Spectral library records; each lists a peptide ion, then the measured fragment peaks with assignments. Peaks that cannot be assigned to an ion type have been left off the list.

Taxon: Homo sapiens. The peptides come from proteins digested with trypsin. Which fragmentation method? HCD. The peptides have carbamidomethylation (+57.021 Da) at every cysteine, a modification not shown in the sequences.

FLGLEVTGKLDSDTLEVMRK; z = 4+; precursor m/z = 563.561
120.082=1.00 (immonium F)
129.104=0.06 (y1-H2O)
143.119=0.33 (internal LG-CO)
147.114=0.02 (y1)
171.115=0.19 (internal LG)
186.125=0.04 (internal GK)
201.125=0.04 (internal VT)
215.142=0.04 (internal TL)
233.167=0.79 (a2)
243.137=0.04 (internal LE)
261.163=0.14 (b2)
300.158=0.20 (internal GLE)
434.261=0.05 (y3)
531.618=0.03 (y14(3+))
533.331=0.20 (y4)
662.372=0.34 (y5)
664.363=0.46 (y18(3+))
702.390=0.11 (b19(3+))
746.397=0.12 (y13(2+))
746.901=0.17 (y13(2+) 13C)
775.454=0.06 (y6)
787.929=0.04 (y14-H2O(2+))
796.926=0.35 (y14(2+))
846.468=0.19 (y15(2+))
846.963=0.27 (y15(2+) 13C)
876.501=0.05 (y7)
902.478=0.12 (y16-NH3(2+))
910.991=0.25 (y16(2+))
1193.609=0.06 (y10)
ID confidence: secure, 99%

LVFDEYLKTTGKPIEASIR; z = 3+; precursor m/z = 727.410
102.055=0.13 (immonium E)
120.081=0.82 (immonium F)
136.076=0.36 (immonium Y)
158.092=0.07 (y1-NH3)
173.129=0.05 (internal SI-CO)
175.119=0.32 (y1)
183.149=0.21 (internal PI-CO)
185.165=1.00 (a2)
186.123=0.13 (internal GK)
201.123=0.04 (internal SI)
211.144=0.11 (internal PI)
213.160=0.35 (b2)
235.108=0.09 (internal FD-CO)
242.187=0.09 (internal LK)
245.077=0.13 (internal DE)
263.102=0.24 (internal FD)
288.203=0.05 (y2)
392.145=0.24 (internal FDE)
393.228=0.11 (y7(2+))
408.140=0.13 (internal DEY)
446.277=0.19 (y4)
555.210=0.10 (internal FDEY)
575.317=0.25 (y5)
650.883=0.09 (y12(2+))
688.396=0.12 (y6)
785.452=0.77 (y7)
788.951=0.07 (y14(2+))
910.985=0.08 (y16(2+))
970.571=0.18 (y9)
984.520=0.12 (y17(2+))
985.023=0.18 (y17(2+) 13C)
1071.626=0.19 (y10)
1172.663=0.36 (y11)
1300.768=0.17 (y12)
ID confidence: probable, 90%

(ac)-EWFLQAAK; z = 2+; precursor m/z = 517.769
101.071=0.08 (immonium Q)
102.055=0.06 (immonium E)
120.081=0.31 (immonium F)
129.102=0.18 (y1-H2O)
130.087=0.10 (y1-NH3)
144.066=0.28 (a1)
147.113=0.28 (y1)
159.092=0.21 (immonium W)
200.105=0.05 (internal QA)
218.151=0.14 (y2)
242.151=0.09 (internal LQ)
271.142=0.06 (internal QAA)
289.187=0.27 (y3)
313.187=0.12 (internal LQA)
330.144=0.27 (a2)
340.128=0.12 (b2-H2O)
358.139=0.19 (b2)
384.224=0.04 (internal LQAA)
389.217=0.16 (internal FLQ)
400.219=0.13 (y4-NH3)
417.246=0.27 (y4)
460.255=0.10 (internal FLQA)
487.203=0.08 (b3-H2O)
505.213=0.04 (b3)
530.330=0.55 (y5)
677.398=1.00 (y6)
863.480=0.13 (y7)
ID confidence: secure, 99%

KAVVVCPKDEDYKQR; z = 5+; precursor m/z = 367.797
133.043=0.13 (immonium C(cam))
136.076=0.16 (immonium Y)
171.149=0.15 (internal VV-CO)
175.119=0.12 (y1)
182.129=0.07 (b2-H2O)
183.113=0.06 (b2-NH3)
199.145=0.04 (internal VV)
200.139=0.14 (b2)
226.155=0.12 (internal PK)
232.111=0.07 (internal VC-CO)
260.106=0.14 (internal VC)
271.213=0.06 (a3)
281.197=0.18 (b3-H2O)
282.178=0.07 (b3-NH3)
289.158=0.04 (y4-NH3(2+))
297.671=0.60 (y4(2+))
299.208=0.47 (b3)
303.177=0.25 (y2)
341.184=0.05 (internal PKD)
393.531=0.09 (y9(3+))
398.276=0.15 (b4)
419.706=0.04 (y6(2+))
431.273=0.19 (y3)
446.876=0.21 (y10(3+))
477.222=0.07 (y7(2+))
479.899=0.24 (y11(3+))
488.195=0.03 (internal KDED)
497.345=0.05 (b5)
512.921=0.09 (y12(3+))
532.756=0.05 (y8-NH3(2+))
541.267=0.22 (y8(2+))
580.790=0.05 (y9-H2O(2+))
585.251=0.18 (internal PKDED)
589.793=1.00 (y9(2+))
594.335=0.17 (y4)
660.801=0.04 (y10-H2O(2+))
661.301=0.09 (y10-NH3(2+))
669.808=0.33 (y10(2+))
709.361=0.06 (y5)
719.347=0.04 (y11(2+))
838.404=0.10 (y6)
936.410=0.03 (y7-NH3)
953.432=0.35 (y7)
1081.528=0.08 (y8)
ID confidence: secure, 99%